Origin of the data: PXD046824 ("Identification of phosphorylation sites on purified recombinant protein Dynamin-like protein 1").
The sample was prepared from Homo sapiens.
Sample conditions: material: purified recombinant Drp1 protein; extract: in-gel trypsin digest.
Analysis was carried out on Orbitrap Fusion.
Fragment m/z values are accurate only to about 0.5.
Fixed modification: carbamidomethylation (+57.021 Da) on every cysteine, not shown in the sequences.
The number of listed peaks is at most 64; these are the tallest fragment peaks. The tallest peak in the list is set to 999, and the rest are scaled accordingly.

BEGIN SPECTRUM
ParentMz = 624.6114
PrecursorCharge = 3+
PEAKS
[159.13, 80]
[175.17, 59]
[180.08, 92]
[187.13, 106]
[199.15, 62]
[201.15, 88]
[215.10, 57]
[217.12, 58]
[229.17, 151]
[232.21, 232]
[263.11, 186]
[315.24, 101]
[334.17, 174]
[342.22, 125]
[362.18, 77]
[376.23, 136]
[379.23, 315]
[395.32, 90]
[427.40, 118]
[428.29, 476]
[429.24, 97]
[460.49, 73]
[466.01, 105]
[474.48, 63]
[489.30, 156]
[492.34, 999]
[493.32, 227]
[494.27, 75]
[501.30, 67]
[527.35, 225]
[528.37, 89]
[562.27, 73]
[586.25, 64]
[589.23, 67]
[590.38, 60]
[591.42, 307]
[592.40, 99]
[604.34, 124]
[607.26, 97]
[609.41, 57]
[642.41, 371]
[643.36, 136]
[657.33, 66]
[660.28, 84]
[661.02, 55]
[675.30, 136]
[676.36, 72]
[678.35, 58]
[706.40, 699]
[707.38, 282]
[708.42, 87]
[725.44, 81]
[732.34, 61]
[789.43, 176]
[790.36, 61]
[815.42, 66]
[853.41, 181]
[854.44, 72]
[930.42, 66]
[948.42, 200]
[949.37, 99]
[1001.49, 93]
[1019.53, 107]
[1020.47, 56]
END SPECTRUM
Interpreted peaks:
- 175.17: y1
- 232.21: y2
- 379.23: y3
- 492.34: y4
- 591.42: y5
- 706.40: y6
- 853.41: y7
- 427.40: y7++
- 229.17: b2
- 342.22: b3
- 489.30: b4
- 604.34: b5
- 675.30: b6
- 732.34: b7
- 948.42: b9
- 1019.53: b10
- 215.10: y2-NH3
- 362.18: y3-NH3
- 586.25: b5-H2O
- 657.33: b6-H2O
- 815.42: b8-H2O
- 930.42: b9-H2O
- 1001.49: b10-H2O
- 501.30: b10-H2O++
- 201.15: a2
- 493.32: y4 isotope
- 592.40: y5 isotope
- 676.36: b6 isotope
- 707.38: y6 isotope
- 854.44: y7 isotope
- 949.37: b9 isotope
- 1020.47: b10 isotope
Rank 1: LDLM[+15.9949]DAGTDAM[+15.9949]DVLM[+15.9949]GR [0.99]
Formula: C74H126N20O30S3 | Monoisotopic mass: 1870.8111 Da | Matched intensity: 60% | Protein match: Dynamin-1-like protein (DNM1L, O00429) | Location: 217-233 | Species: Homo sapiens | Order not shown by the fragments: L1-D2, T8-D9